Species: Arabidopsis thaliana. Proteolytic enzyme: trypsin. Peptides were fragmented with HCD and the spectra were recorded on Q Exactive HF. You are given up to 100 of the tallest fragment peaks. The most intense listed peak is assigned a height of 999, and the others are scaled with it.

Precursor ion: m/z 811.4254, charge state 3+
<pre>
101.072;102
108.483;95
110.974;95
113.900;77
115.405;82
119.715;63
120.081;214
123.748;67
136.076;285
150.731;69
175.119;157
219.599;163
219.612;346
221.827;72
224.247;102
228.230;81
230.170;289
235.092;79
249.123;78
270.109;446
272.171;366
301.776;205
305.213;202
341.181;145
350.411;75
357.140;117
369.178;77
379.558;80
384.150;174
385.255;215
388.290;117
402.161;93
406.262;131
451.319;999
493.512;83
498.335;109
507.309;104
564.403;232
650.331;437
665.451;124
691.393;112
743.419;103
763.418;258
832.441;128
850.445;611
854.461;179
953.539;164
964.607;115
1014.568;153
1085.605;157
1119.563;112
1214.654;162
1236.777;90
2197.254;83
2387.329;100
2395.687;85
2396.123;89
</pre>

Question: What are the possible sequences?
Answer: (tmtpro)-TEDISPGDVEATTGQEIIPR, very likely, 90%

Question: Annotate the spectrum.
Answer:
y1: 175.119
y2: 272.171
y3: 385.255
y4: 498.335
y9: 1014.568
y10: 1085.605
y11: 1214.654
b1: 406.262
b3: 650.331
b4: 763.418
b5: 850.445
b8: 1119.563
b5-H2O: 832.441
a2: 507.309
int. PGD: 270.109
int. SPGD: 357.140
int. PGDV: 369.178
immonium Q: 101.072
tag ion: 305.213

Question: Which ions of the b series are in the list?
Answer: b1, b3, b4, b5 and b8.